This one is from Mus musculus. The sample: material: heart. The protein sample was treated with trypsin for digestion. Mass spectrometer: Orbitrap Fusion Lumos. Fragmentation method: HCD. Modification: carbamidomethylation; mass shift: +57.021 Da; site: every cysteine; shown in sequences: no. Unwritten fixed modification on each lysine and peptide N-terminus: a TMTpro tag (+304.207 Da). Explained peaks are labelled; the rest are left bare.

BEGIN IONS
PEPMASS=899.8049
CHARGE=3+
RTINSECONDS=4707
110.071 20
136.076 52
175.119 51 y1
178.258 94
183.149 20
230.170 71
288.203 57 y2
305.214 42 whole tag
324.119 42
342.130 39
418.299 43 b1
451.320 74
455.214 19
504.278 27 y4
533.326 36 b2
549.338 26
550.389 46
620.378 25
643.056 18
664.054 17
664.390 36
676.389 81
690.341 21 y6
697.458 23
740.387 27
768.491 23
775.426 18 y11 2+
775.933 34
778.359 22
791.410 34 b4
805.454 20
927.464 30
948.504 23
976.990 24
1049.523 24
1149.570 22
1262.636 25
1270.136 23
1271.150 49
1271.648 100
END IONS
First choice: LDEELEDAEKNLGESEIR
Conf.: high
Next best: n/a
PTMs: only the fixed ones; Formula: C102[13C]14H191N25[15N]4O43; Precursor mass error: -2.7 ppm; Explained intensity: 22%; Backbone bonds with an ion: 8 of 17